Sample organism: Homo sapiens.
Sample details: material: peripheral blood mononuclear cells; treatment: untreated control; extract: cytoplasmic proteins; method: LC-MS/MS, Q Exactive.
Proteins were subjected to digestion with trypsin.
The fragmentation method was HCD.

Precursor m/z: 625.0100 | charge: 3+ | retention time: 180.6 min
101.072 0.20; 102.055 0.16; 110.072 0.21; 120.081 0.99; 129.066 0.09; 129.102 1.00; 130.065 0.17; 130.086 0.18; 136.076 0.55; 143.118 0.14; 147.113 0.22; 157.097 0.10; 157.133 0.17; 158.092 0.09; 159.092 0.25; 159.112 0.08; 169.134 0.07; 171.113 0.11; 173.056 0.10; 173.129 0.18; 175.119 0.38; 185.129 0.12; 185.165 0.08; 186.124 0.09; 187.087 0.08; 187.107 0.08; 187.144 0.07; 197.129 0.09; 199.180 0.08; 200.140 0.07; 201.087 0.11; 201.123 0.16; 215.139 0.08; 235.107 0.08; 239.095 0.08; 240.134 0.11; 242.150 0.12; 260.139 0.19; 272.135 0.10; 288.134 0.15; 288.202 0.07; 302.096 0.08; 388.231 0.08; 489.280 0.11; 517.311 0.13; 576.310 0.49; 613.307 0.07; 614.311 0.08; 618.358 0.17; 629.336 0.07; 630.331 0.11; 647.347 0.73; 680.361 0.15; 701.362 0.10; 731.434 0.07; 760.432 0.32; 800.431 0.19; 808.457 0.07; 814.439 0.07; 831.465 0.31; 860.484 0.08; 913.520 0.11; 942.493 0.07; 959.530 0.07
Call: TWDKVAVLQ(deam)ALASTVNR
Est. probability: 55%
Other candidates: TWDKVAVLQALASTVNR isolated at M+1 (confidence 40%)
A deamidated peptide is hard to tell from a heavier isotope of the unmodified one.
Neutral mass: 1872.008 Da
Annotation, taking the likeliest candidate: 158.09 (y1-NH3); 159.09 (immonium W); 175.12 (y1); 260.14 (a2); 272.14 (y2-NH3); 288.13 (b2); 388.23 (y3); 489.28 (y4); 576.31 (y5); 629.34 (y6-H2O); 630.33 (b5); 647.35 (y6); 701.36 (b6); 760.43 (y7); 800.43 (b7); 814.44 (y8-NH3); 831.47 (y8); 913.52 (b8); 942.49 (y9-H2O)